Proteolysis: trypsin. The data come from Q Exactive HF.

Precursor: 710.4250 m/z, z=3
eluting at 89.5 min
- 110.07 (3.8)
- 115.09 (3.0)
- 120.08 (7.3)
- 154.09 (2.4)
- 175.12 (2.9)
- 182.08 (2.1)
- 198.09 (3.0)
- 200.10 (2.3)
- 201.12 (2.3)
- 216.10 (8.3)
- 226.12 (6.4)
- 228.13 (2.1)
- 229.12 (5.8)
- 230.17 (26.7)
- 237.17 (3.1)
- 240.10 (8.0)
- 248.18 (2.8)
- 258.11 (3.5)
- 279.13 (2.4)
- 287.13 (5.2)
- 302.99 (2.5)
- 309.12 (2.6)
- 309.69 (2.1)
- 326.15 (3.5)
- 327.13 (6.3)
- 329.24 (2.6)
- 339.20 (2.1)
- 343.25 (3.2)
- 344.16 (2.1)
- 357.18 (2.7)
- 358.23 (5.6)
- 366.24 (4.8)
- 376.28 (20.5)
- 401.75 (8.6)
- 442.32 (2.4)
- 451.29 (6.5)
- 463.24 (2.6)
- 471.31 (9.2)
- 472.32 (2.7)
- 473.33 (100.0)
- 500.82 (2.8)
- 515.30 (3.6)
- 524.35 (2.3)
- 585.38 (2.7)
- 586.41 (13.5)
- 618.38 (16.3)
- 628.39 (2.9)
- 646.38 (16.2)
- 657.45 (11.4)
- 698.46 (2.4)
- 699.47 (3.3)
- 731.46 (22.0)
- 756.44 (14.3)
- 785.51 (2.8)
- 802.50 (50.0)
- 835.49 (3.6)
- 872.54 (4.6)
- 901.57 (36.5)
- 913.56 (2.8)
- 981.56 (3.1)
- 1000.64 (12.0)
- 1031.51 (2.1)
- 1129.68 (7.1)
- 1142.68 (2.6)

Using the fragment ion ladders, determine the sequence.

For precursor m/z 710.4250 and charge 3+: neutral mass 2128.253 Da.

y series, reading in from the C-terminus, initial value water plus a proton (19.018):
y1 376.28: +357.26 = K(+229.16)
y2 473.33: +97.05 = P
y3 586.41: +113.08 = L/I
y4 657.45: +71.04 = A
y5 785.51: +128.06 = Q
y6 872.54: +87.03 = S
Going from the last y ion to the whole peptide (MH+): 1256.72 = residues left unassigned

b ladder, read from the N-terminal end, beginning with a proton (1.007):
b1 358.23: +357.22 = Q with the terminal +229.16
b2 471.31: +113.08 = L/I
b3 618.38: +147.07 = F
b4 731.46: +113.08 = L/I
b5 802.50: +71.04 = A
b6 901.57: +99.07 = V
b7 1000.64: +99.07 = V
b8 1129.68: +129.04 = E

Across the two ladders, b 1129.68 to the complement of y 872.54: 128.05 = Q

The matching peptide is [+229.1629]-QLFLAVVEQSQALPK[+229.1629]; 2128.266 Da is its calculated mass. Telling L from I takes more than these masses.

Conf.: very strong
Explained peaks: 376.28 (y1 +K[+229.1629]); 473.33 (y2 +P); 237.17 (y2^2+); 586.41 (y3 +L); 657.45 (y4 +A); 785.51 (y5 +Q); 872.54 (y6 +S); 358.23 (b1 +[+229.1629]-Q); 471.31 (b2 +L); 618.38 (b3 +F); 731.46 (b4 +L); 802.50 (b5 +A); 901.57 (b6 +V); 1000.64 (b7 +V); 1129.68 (b8 +E); 198.09 (internal QS-H2O); 200.10 (internal QA); 201.12 (internal VE-CO); 216.10 (internal QS); 229.12 (internal VE); 240.10 (internal EQ-H2O); 258.11 (internal EQ); 287.13 (internal SQA); 326.15 (internal QSQ-H2O); 344.16 (internal QSQ); 357.18 (internal VEQ); 120.08 (immonium F); 230.17 (whole tag)